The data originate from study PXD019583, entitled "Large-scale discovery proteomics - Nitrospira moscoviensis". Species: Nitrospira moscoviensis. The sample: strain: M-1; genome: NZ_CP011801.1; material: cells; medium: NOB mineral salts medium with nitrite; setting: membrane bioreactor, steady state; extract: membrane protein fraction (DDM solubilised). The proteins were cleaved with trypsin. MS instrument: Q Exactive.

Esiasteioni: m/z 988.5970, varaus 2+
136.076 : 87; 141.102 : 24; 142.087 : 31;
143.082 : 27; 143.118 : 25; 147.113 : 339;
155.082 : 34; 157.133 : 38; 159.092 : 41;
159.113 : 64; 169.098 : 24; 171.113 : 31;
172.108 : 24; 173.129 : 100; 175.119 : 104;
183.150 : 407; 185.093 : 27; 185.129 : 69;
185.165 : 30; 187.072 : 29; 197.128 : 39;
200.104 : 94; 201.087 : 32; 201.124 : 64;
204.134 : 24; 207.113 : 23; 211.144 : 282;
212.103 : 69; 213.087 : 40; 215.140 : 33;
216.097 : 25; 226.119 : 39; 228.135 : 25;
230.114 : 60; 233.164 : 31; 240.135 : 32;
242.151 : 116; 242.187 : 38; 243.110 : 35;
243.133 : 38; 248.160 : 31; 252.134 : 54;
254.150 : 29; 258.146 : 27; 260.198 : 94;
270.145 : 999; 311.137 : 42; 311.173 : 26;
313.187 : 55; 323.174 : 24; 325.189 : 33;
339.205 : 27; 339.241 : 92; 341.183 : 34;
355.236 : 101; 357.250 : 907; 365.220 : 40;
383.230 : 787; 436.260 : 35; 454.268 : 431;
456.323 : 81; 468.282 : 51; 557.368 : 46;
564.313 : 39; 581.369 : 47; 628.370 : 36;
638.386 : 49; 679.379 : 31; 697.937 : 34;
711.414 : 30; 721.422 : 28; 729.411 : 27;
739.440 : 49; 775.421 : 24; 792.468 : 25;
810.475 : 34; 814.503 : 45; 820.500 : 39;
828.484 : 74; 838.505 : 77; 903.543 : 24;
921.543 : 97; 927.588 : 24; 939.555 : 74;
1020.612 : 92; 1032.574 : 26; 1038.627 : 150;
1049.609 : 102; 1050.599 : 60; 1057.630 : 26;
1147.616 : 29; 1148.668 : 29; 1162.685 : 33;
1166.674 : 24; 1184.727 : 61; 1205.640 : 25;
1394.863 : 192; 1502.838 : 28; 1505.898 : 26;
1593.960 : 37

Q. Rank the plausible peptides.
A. (fo)-IQLAQPIKELGTVTVPIK
Confidence in the match: 90%

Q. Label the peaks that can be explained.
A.
b1 142.087
int LG-CO 143.118
y1 147.113
int LA-CO 157.133
int LG 171.113
int AQ-CO 172.108
int TV-CO 173.129
int PI-CO 183.150
int LA 185.129
int VP 197.128
int AQ 200.104
int TV 201.124
int PI 211.144
int EL-CO 215.140
int QP 226.119
int KE-H2O 240.135
a2 242.151
y2-H2O 242.187
int EL 243.133
b2-H2O 252.134
int KE 258.146
y2 260.198
b2 270.145
int QLA 313.187
int QPI 339.205
y3-H2O 339.241
a3 355.236
y3 357.250
b3-H2O 365.220
b3 383.230
b4-H2O 436.260
b4 454.268
y4 456.323
int PIKE 468.282
y5 557.368
b5-H2O 564.313
int PIKEL 581.369
int PIKELG 638.386
b6 679.379
y13²⁺ 697.937
b7 792.468
b15²⁺ 810.475
y8 814.503
y9 927.588
b9-NH3 1032.574
y10-H2O 1038.627
b9 1049.609
b10 1162.685
y11 1184.727
y13 1394.863
y14-NH3 1505.898
y15 1593.960

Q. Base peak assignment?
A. The peak at m/z 270.145 is assigned to b2, which represents the first 2 residues (IQ), charge 1+.

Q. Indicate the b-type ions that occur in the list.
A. b1, b2, b3, b4, b6, b7, b9, b10 and b15.

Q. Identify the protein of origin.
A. Large ribosomal subunit protein bL9 (rplI, A0A0K2G6G8), residues 114 to 131.

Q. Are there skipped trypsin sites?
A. It contains 1, located after K8.